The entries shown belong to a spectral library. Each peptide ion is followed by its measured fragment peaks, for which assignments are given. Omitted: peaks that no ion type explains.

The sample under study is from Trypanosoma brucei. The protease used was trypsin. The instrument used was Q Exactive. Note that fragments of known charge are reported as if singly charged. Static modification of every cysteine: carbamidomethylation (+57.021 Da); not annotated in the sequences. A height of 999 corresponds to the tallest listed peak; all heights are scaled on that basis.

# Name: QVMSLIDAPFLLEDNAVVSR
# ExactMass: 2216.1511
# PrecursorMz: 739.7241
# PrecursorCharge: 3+
Peak m/z,Int.,Ion
889.4384,999,y8
1002.5230,752,y9
760.3973,451,y7
645.3714,356,y6
858.4409,334,b8
120.0813,265,immonium F
840.4279,239,b8-H2O
361.2205,239,y3
175.1196,202,y1
262.1515,189,y2
245.1289,175,y2-NH3
1115.6108,166,y10
200.1395,134,a2
460.2905,128,y4
871.4255,127,y8-H2O
531.3276,122,y5
787.3976,112,b7
215.1395,104,int. LE-CO
199.1807,90,int. LI-CO
1102.5537,85,b10
228.1351,81,b2
358.2140,76,int. PFL
1359.7335,76,y12
541.2786,71,b5-H2O
1084.5454,68,b10-H2O
243.1333,66,int. LE
183.1133,64,int. SL-H2O
201.1235,59,int. SL
102.0556,47,immonium E
955.4881,44,b9
104.0532,42,immonium M
985.5063,36,y9-NH3
227.1747,36,int. LI
743.3644,36,y7-NH3
173.1288,33,int. SL-CO
101.0715,25,a1
359.1746,25,b3
342.1478,23,b3-NH3
Reliability: 0.99

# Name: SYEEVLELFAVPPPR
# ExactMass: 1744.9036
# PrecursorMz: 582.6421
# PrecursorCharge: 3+
Peak m/z,Int.,Ion
466.2779,999,y4
120.0812,555,immonium F
233.6422,265,y4^2+
223.1087,222,a2
636.3770,118,y6
850.3856,106,b7
565.3486,83,y5
369.2229,48,y3
175.1188,35,y1
509.1926,31,b4
380.1439,25,b3
251.1042,25,b2
783.4493,24,y7
136.0753,23,immonium Y
Reliability: 0.99

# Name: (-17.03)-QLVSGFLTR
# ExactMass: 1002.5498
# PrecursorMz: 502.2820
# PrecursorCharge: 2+
Peak m/z,Int.,Ion
680.3734,999,y6
593.3412,478,y5
175.1196,215,y1
389.2528,213,y3
120.0813,176,immonium F
187.1075,170,int. VS
536.3198,139,y4
197.1286,109,a2
276.1670,108,y2
324.1918,107,b3
296.1974,57,a3
159.1131,43,int. VS-CO
450.2351,27,b5-H2O
213.1601,27,int. LV
259.1411,26,y2-NH3
185.1655,22,int. LV-CO
468.2450,19,b5
225.1239,16,b2
292.1306,16,int. SGF
207.1122,13,b2-H2O
Reliability: 0.99

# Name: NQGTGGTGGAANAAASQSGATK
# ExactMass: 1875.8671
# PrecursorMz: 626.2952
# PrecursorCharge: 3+
Peak m/z,Int.,Ion
749.3801,999,y8
678.3439,710,y7
129.1026,705,y1-H2O
820.4203,414,y9
783.3320,275,b10-H2O
147.1130,247,y1
243.1087,242,b2
1057.4669,234,b13
186.0882,221,int. GGA
1005.4873,203,y11
463.2558,190,y5
130.0867,169,y1-NH3
854.3656,169,b11-H2O
401.1763,167,b4
376.2184,160,y4
591.3073,153,y6
257.1246,130,int. AAN
891.4518,125,y10
226.0818,122,b2-NH3
101.0716,111,immonium Q
1039.4490,88,b13-H2O
801.3525,87,b10
872.3846,80,b11
730.3110,68,b9
248.1604,64,y2
198.0874,54,int. GTG-H2O
216.0977,49,int. GTG
Reliability: 0.99